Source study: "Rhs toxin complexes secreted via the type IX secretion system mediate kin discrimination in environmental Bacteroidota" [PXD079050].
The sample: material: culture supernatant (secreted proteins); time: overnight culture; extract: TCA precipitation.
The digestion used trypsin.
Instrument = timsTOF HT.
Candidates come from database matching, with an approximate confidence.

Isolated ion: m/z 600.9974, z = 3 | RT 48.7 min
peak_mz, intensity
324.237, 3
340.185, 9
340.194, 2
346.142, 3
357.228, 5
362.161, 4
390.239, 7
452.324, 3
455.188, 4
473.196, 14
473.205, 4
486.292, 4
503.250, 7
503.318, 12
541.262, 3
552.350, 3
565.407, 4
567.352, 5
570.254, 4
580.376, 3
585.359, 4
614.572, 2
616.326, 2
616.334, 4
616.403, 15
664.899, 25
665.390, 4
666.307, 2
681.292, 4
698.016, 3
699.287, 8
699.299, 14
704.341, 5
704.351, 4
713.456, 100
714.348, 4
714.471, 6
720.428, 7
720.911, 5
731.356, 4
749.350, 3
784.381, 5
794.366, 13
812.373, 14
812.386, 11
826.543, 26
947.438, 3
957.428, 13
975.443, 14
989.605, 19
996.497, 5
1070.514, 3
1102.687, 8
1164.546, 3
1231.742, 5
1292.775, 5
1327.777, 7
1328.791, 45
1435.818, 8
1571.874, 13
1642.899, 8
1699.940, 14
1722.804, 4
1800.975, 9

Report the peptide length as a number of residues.
Number of residues: 16.

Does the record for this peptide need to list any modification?
Negative.

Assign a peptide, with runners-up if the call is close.
TGADQPELYLPLLKDK [very strong, 99%]

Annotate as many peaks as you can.
340.185	internal PEL
357.228	y6++
390.239	y3
452.324	internal PLLK
455.188	b5-H2O
473.196	b5
486.292	y4-NH3
503.250	internal PELY
503.318	y4
567.352	internal PLLKD
570.254	b6
616.334	internal PELYL
616.403	y5
664.899	y11++
681.292	b7-H2O
699.299	b7
713.456	y6
784.381	a8
794.366	b8-H2O
812.373	b8
826.543	y7
957.428	b9-H2O
975.443	b9
989.605	y8
1070.514	b10-H2O
1102.687	y9
1231.742	y10
1328.791	y11
1571.874	y13
1642.899	y14
1699.940	y15
1800.975	precursor

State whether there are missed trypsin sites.
1: after K14.

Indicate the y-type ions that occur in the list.
y3, y4, y5, y6, y7, y8, y9, y10, y11, y13, y14 and y15.

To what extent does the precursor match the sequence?
Using the theoretical m/z of 600.9962, one obtains an error of +1.9 ppm.

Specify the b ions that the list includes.
b5, b6, b7, b8 and b9.